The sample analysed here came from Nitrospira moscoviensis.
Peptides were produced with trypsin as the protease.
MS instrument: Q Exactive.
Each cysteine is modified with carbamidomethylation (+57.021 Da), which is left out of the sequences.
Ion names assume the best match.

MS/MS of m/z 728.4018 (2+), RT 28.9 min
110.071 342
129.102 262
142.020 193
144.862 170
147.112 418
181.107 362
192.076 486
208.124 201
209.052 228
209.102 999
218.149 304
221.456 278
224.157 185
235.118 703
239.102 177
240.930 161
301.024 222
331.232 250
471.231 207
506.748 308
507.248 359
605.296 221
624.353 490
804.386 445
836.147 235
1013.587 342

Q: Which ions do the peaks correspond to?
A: 209.102: b2, 235.118: int. HP, 624.353: y11^2+, 147.112: y1, 181.107: a2, 507.248: b9^2+ M+1, 1013.587: y9, 110.071: Imm-H, 506.748: b9^2+, 218.149: y2, 129.102: y1-18, 331.232: y3, 471.231: b8^2+

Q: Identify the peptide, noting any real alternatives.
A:
1. AHPHEQIQAILAK | 99%